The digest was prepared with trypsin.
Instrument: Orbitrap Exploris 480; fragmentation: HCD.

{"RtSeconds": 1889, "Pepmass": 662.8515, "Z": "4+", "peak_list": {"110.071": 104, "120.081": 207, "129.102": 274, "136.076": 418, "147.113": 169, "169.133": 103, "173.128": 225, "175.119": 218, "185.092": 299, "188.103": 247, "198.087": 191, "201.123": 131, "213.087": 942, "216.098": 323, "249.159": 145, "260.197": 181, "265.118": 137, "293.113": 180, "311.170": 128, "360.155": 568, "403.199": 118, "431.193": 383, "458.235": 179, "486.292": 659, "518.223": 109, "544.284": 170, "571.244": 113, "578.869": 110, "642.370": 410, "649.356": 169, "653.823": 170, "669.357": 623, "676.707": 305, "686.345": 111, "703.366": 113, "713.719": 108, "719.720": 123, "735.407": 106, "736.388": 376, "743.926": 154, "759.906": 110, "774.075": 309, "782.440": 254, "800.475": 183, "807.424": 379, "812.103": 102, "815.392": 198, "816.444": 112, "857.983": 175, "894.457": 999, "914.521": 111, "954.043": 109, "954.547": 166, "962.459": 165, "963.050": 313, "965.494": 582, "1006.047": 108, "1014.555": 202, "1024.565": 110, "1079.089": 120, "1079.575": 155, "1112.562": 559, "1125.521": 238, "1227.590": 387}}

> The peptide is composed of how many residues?
Peptide length = 22 residues.

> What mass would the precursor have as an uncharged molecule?
First m/z − 1.00728, then × 4: 2647.377 Da.

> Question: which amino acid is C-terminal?
Arginine, i.e. R.

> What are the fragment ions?
175.119 (y1 +R), 578.869 (y9²⁺), 743.926 (y12²⁺ +SQD), 800.475 (y13²⁺ +L), 857.983 (y14²⁺ +D), 914.521 (y15²⁺ +L), 963.050 (y16²⁺ +P), 642.370 (y16³⁺), 1014.555 (y17²⁺ +C), 676.707 (y17³⁺), 719.720 (y18³⁺ +E), 774.075 (y19³⁺ +Y), 216.098 (b2 +NT), 735.407 (y12-NH3²⁺), 954.043 (y16-H2O²⁺), 1006.047 (y17-NH3²⁺), 198.087 (b2-H2O), 311.170 (b3-H2O), 188.103 (a2), 136.076 (imm(Y)), 954.547 (y16-H2O²⁺ M+1)

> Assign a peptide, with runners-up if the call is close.
NTIYECPLDLSQDKIDRIVTRR
Match probability: 99%

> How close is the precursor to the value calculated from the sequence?
The calculated m/z comes out at 662.8511, for an error of +0.6 ppm.

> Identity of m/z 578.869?
The ion y9²⁺ gives the peak at m/z 578.869; it corresponds to the last 9 residues (KIDRIVTRR), charge 2+.